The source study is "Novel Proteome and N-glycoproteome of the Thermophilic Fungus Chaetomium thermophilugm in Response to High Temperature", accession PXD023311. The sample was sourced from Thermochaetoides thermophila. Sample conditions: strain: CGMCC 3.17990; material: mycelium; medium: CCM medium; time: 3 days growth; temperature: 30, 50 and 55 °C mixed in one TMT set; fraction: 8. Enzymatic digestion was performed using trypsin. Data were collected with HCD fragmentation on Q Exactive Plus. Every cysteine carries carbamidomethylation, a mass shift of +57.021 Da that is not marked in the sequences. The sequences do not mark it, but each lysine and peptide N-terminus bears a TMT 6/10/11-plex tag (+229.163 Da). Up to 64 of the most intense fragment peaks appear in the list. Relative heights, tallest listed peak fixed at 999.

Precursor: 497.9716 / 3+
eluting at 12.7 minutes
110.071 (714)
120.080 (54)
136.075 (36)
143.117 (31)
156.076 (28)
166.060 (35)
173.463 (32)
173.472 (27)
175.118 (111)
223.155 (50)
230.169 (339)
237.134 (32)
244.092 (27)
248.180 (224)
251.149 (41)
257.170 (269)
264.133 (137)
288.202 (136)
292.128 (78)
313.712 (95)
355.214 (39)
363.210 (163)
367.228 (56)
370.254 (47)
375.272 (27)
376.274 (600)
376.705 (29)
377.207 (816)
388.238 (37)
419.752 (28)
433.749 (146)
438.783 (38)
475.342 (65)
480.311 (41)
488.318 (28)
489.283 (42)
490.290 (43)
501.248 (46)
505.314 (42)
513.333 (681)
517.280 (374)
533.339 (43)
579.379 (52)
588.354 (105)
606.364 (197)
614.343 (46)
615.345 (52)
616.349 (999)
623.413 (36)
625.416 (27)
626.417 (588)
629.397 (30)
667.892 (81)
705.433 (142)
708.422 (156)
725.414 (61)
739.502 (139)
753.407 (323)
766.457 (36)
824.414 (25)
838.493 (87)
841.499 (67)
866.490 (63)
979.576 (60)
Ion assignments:
| m/z | ion |
|---|---|
| 376.27 | y1 +K |
| 513.33 | y2 +H |
| 257.17 | y2²⁺ |
| 626.42 | y3 +L |
| 313.71 | y3²⁺ |
| 739.50 | y4 +I |
| 370.25 | y4²⁺ |
| 438.78 | y5²⁺ +H |
| 488.32 | y6²⁺ +V |
| 588.35 | y8²⁺ +AE |
| 388.24 | b2 +SA |
| 517.28 | b3 +E |
| 616.35 | b4 +V |
| 753.41 | b5 +H |
| 377.21 | b5²⁺ |
| 866.49 | b6 +I |
| 433.75 | b6²⁺ |
| 979.58 | b7 +L |
| 490.29 | b7²⁺ |
| 489.28 | a3 |
| 725.41 | a5 |
| 838.49 | a6 |
| 223.16 | int HI-CO |
| 237.13 | int VH |
| 251.15 | int HI |
| 110.07 | imm H |
| 230.17 | cleaved tag |
Peptide call: SAEVHILHK
Chance of being right: 0.99
PTMs: only the fixed ones
Monoisotopic mass: 1490.8975 Da
Mass error: -3.0 ppm
Intensity explained: 73%
Cleavages seen: 8 of 8
Source protein: Riboflavin kinase (CTHT_0041380, G0SA87)
Taxon: Chaetomium thermophilum
Order not fixed by the main ion series: none